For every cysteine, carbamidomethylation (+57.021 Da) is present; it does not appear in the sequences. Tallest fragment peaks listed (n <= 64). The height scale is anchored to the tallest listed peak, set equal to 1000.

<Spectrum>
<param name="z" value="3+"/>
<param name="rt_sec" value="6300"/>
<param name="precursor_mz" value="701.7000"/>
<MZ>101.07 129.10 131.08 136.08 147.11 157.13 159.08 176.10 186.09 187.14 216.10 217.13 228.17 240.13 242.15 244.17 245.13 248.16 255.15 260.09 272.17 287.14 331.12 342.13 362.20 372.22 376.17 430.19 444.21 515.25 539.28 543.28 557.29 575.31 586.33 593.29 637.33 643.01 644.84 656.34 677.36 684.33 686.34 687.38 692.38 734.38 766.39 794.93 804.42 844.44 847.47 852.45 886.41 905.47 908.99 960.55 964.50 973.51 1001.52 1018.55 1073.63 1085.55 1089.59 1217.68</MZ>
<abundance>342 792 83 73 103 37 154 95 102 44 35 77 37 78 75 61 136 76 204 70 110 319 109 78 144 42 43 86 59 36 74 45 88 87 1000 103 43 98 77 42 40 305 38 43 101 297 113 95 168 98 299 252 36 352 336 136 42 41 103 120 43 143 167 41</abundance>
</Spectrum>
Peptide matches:
1. TGQLDELEKAITTQNVNTK	0.99
Mods: none; Calculated mass: 2102.0855 Da; Protein: Mothers against decapentaplegic homolog 3 (SMAD3, P84022); Protein positions: 45-63; Organism: Homo sapiens; Order not shown by the fragments: E6-E8, T13-Q14, N15-V16
Marked peaks: [(101.07, "immonium Q"), (129.10, "y1-H2O"), (131.08, "a2"), (147.11, "y1"), (159.08, "b2"), (248.16, "y2"), (287.14, "b3"), (362.20, "y3"), (515.25, "b5"), (543.28, "b10++"), (575.31, "y5"), (686.34, "y6-NH3"), (794.93, "y14++"), (804.42, "y7"), (852.45, "y15++"), (886.41, "b8"), (905.47, "y8"), (908.99, "y16++"), (964.50, "y17-NH3++"), (1001.52, "y18++"), (1018.55, "y9"), (1085.55, "b10"), (1089.59, "y10"), (1217.68, "y11")]

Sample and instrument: Sample source (organism): Homo sapiens. Sample conditions: strain: K562; material: cytoplasmic fraction; extract: total protein; method: nanoLC-MS/MS Q Exactive Plus, data-dependent. Cleaved with trypsin. Ions fragmented via HCD.